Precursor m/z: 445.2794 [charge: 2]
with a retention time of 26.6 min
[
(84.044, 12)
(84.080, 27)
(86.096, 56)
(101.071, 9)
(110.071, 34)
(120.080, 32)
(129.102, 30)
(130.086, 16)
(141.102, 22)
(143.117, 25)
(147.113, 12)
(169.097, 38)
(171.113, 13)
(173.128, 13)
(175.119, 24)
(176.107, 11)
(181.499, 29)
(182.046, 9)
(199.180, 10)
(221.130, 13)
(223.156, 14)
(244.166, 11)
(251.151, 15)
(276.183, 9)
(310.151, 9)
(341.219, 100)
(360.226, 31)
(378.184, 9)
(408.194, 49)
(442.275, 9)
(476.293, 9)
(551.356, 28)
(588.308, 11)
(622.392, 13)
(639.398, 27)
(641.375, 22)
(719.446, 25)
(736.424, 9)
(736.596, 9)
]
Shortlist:
1) VAPAPIPPK (confident, 99%)
Formula: C43H72N10O10
Cleavages seen: 6 of 8
Neutral mass: 888.544 Da
Peak identities:
[
(84.044, 12) n/a
(84.080, 27) imm(K-NH3)
(86.096, 56) imm(L/I)
(101.071, 9) n/a
(110.071, 34) n/a
(120.080, 32) n/a
(129.102, 30) y1-H2O
(130.086, 16) y1-NH3
(141.102, 22) internal AP-CO
(143.117, 25) a2
(147.113, 12) y1
(169.097, 38) internal AP
(171.113, 13) b2
(173.128, 13) n/a
(175.119, 24) n/a
(176.107, 11) n/a
(181.499, 29) n/a
(182.046, 9) n/a
(199.180, 10) n/a
(221.130, 13) n/a
(223.156, 14) n/a
(244.166, 11) y2
(251.151, 15) n/a
(276.183, 9) y5^2
(310.151, 9) n/a
(341.219, 100) y3
(360.226, 31) y7^2
(378.184, 9) n/a
(408.194, 49) n/a
(442.275, 9) n/a
(476.293, 9) n/a
(551.356, 28) y5
(588.308, 11) n/a
(622.392, 13) y6
(639.398, 27) n/a
(641.375, 22) n/a
(719.446, 25) y7
(736.424, 9) n/a
(736.596, 9) n/a
]

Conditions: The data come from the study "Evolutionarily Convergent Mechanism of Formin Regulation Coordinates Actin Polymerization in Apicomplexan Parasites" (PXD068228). The sample was sourced from Toxoplasma gondii ME49. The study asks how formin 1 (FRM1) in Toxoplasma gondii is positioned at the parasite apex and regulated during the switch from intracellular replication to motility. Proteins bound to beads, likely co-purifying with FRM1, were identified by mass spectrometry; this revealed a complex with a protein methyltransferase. The sample: strain: ME49; extract: in-gel tryptic digest. The digesting enzyme was trypsin. The mass spectrometer was Orbitrap Eclipse.